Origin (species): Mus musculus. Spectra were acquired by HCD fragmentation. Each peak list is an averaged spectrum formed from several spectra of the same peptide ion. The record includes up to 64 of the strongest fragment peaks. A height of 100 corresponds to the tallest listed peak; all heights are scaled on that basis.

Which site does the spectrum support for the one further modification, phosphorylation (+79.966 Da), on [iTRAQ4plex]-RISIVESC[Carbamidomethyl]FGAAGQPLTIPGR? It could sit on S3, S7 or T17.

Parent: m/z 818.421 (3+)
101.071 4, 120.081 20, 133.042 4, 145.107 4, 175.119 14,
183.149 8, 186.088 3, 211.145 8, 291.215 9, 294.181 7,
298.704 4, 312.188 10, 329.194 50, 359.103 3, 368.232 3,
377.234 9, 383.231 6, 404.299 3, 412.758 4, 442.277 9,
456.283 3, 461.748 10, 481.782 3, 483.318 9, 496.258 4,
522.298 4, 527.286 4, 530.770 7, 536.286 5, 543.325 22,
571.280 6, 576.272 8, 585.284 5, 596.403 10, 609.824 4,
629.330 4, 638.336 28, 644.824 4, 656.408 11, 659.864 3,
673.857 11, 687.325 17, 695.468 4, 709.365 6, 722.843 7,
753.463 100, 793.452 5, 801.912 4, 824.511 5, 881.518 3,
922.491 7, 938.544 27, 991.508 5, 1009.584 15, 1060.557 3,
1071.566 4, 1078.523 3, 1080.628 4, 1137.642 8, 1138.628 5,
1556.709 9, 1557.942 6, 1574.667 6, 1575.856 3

Modification at S3 explains b6 2+ at 461.748, b5 at 793.452 and b6 at 922.491; modification at S7 does not. The assignment to S3 agrees with y5 at 543.325, y7 at 753.463 and y9 at 938.544, while the assignment to T17 does not. The site turns out to be S3: [iTRAQ4plex]-RIS[Phospho]IVESC[Carbamidomethyl]FGAAGQPLTIPGR.

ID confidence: almost certain, 99%
Peak labels:
101.071: immonium Q
120.081: immonium F
133.042: immonium C(cam)
145.107: cleaved tag
175.119: y1
183.149: int PL-CO
186.088: int GQ
211.145: int PL
294.181: int PLT-H2O
298.704: b4-H3PO4 2+
312.188: int PLT
329.194: y3
368.232: y7-H2O 2+
377.234: y7 2+
412.758: b6-H3PO4 2+
442.277: y4
456.283: b7-H3PO4 2+
461.748: b6 2+
483.318: b3-H3PO4
496.258: b7-H2O 2+
536.286: b8-H3PO4 2+
543.325: y5
576.272: b8-H2O 2+
585.284: b8 2+
596.403: b4-H3PO4
609.824: b9-H3PO4 2+
638.336: b10-H3PO4 2+
656.408: y6
673.857: b11-H3PO4 2+
687.325: b10 2+
695.468: b5-H3PO4
709.365: b12-H3PO4 2+
722.843: b11 2+
753.463: y7
793.452: b5
801.912: b14-H3PO4 2+
824.511: b6-H3PO4
881.518: y8
922.491: b6
938.544: y9
991.508: b7-H2O
1009.584: y10
1071.566: b8-H3PO4
1080.628: y11
1137.642: y12
1138.628: y12 13C